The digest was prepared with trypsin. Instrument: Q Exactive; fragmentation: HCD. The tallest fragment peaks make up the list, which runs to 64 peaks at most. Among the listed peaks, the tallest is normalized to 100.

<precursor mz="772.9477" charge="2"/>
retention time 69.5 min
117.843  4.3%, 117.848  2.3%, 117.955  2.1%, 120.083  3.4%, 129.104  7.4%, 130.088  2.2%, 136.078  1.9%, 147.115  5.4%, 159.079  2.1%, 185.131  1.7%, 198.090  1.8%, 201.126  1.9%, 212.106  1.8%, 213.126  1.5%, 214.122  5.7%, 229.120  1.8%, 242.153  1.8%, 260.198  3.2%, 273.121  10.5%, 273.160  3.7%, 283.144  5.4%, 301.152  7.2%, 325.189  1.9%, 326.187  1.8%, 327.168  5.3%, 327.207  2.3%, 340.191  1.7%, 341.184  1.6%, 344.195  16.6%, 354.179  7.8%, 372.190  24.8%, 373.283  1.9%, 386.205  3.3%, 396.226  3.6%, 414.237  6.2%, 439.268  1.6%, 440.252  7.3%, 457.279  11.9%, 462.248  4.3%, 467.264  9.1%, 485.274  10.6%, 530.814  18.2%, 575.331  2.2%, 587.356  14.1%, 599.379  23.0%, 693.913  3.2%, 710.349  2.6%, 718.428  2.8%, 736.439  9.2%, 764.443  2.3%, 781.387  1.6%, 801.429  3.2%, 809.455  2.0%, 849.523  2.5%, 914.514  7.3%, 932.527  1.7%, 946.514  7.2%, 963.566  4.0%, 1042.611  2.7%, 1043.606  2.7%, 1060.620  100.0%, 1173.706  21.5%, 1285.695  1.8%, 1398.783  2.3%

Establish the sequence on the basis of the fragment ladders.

For the precursor at m/z 772.9477 in charge state 2+, the neutral mass is 1543.881 Da.

For the y series, read from the C-terminus and start from water plus a proton (19.018):
y1 147.115: +128.097 = K
y2 260.198: +113.083 = L/I
y3 373.283: +113.085 = L/I
y5 599.379: +226.096 = tentatively E + P, order unknown
y6 736.439: +137.060 = H
y7 849.523: +113.084 = L/I
y8 963.566: +114.043 = N
y9 1060.620: +97.054 = P
y10 1173.706: +113.086 = L/I
Final y -> MH+: 371.18 = a gap (residues unknown)

In the b series, reading runs from the N-terminus and begins at a proton (1.007):
b2 159.079: +158.072 = tentatively A + S, or G + T, order unknown
b 273.121: +114.042 = maybe N, or G + G
b 372.190: +99.069 = V
b 485.274: +113.084 = L/I
b 809.455: +324.181 = a gap (residues unknown)
b 946.514: +137.059 = H
b 1285.695: +339.181 = a gap (residues unknown)
b 1398.783: +113.088 = L/I
What remains between the final b ion and the whole peptide (MH+, less water)? 128.09 = K

Together the steps give [158.072 Da][114.042 Da]VLPNLH[226.096 Da]LLK, with each open stretch written as its mass. Leu and Ile weigh the same, so both are written L.

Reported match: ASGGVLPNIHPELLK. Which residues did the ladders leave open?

- AS: calculated 158.069, observed 158.072
- GG: calculated 114.043, observed 114.042
- PE: calculated 226.095, observed 226.096
The peptide's calculated mass is 1543.872 Da.

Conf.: 0.99
Matched peaks:
ion	m/z
y9	1060.620
b5	372.190
y5	599.379
y10	1173.706
y9²⁺	530.814
a5	344.195
y10²⁺	587.356
a6	457.279
b6	485.274
b4	273.121
y6	736.439
b6-H2O	467.264
b5-H2O	354.179
y1-H2O	129.104
b10	946.514
int(SGGV)	301.152
int(GGV)	214.122
y1	147.115
int(PNIH)	462.248
y8	963.566
y13²⁺	693.913
y2	260.198
y6-H2O	718.428
y9-H2O iso1	1043.606
y9-H2O	1042.611
y7	849.523
b14	1398.783
y1-NH3	130.088
b2	159.079
b9	809.455
int(LPN)	325.189
y3	373.283
b3-H2O	198.090
int(PN)	212.106
b13	1285.695